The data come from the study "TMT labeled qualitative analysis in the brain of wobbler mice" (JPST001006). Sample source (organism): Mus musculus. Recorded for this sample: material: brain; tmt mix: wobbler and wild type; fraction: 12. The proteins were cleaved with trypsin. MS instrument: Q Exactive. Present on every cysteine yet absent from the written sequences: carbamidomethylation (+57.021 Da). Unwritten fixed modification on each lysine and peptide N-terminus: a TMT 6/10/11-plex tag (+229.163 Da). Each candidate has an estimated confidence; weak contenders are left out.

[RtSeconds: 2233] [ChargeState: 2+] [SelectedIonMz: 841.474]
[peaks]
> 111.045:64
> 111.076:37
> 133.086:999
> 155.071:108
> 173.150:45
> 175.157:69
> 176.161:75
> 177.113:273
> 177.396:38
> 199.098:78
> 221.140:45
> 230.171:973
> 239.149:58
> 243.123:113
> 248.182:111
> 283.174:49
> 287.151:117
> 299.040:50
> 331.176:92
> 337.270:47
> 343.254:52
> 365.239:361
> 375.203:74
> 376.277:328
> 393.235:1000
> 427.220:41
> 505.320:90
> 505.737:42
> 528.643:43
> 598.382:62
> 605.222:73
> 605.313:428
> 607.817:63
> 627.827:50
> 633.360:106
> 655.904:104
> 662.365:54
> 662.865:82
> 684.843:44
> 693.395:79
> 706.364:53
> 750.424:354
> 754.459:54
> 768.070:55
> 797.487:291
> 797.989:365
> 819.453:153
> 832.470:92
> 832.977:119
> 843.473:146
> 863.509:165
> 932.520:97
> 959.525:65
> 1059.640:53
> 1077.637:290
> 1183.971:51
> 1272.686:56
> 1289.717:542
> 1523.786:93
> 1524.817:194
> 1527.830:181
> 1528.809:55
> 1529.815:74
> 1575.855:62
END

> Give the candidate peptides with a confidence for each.
YPDTLLGSTEK
Estimated confidence: near certain, 99%

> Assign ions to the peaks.
376.277 y1
505.320 y2
693.395 y4
750.424 y5
863.509 y6
1077.637 y8
1289.717 y10
393.235 b1
605.313 b3
706.364 b4
819.453 b5
932.520 b6
1059.640 y8-H2O
1272.686 y10-NH3
365.239 a1
832.470 parent-H2O²⁺
427.220 internal PDTL
230.171 intact tag
832.977 parent-H2O²⁺ M+1

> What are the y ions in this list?
y1, y2, y4, y5, y6, y8 and y10.

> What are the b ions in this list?
b1, b3, b4, b5 and b6.

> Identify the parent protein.
A-type voltage-gated potassium channel KCND3 (Kcnd3, Q9Z0V1), residues 61 to 71.